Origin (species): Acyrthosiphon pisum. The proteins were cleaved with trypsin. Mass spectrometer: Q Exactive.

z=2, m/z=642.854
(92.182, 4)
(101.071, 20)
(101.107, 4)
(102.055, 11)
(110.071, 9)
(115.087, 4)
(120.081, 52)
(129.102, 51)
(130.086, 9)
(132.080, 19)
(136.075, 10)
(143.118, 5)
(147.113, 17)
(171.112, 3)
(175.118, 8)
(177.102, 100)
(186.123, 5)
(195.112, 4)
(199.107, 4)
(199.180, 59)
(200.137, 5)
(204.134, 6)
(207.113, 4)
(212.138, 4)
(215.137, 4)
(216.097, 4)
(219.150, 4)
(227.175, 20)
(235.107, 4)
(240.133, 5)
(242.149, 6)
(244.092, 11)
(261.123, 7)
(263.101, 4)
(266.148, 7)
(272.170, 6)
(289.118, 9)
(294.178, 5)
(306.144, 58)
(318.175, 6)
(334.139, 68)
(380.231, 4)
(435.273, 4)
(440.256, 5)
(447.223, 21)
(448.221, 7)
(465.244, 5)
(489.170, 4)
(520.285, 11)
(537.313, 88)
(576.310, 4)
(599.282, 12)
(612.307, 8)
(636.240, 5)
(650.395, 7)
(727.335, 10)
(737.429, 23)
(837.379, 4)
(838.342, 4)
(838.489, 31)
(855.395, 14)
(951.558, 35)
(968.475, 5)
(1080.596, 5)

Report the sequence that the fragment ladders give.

A precursor at m/z 642.854 with charge 2+ means a neutral mass of 1283.693 Da.

y ladder (C-terminus first), start = water + proton (19.018):
y1 175.118: +156.100 = R
y2 272.170: +97.052 = P
y4 440.256: +168.086 = a mass that would fit A + P
y5 537.313: +97.057 = P
y6 650.395: +113.082 = L/I
y7 737.429: +87.034 = S
y9 951.558: +214.129 = a mass that would fit L/I + T
y10 1080.596: +129.038 = E
Delta mass, final y ion to intact peptide (MH+): 204.10 = a mass that would fit F + G

The b ions, taken from the N-terminus, build up from a proton (1.007):
b2 334.139: +333.132 = a mass that would fit F + W, or M(+15.99) + W
b3 447.223: +113.084 = L/I

From b 447.223, y 737.429 and the neutral mass: 101.06 = T

What the steps support is [gap 204.10]ELTSLP[gap 168.086]PR; they leave the rest open. I and L are not distinguished.

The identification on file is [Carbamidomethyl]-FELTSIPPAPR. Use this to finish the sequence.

[Carbamidomethyl]-F accounts for the 204.10 gap (calc. 204.090).
PA accounts for the 168.086 gap (calc. 168.090).
Peptide mass: 1283.687 Da (calculated).

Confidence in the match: good
Peak labels:
- 177.10: a1
- 537.31: y5
- 334.14: b2
- 306.14: a2
- 120.08: Imm-F
- 951.56: y9
- 737.43: y7
- 447.22: b3
- 102.06: Imm-E
- 520.29: y5-17
- 175.12: y1
- 266.15: int PPA
- 650.40: y6
- 272.17: y2
- 1080.60: y10
- 440.26: y4
- 195.11: int PP
- 215.14: int LT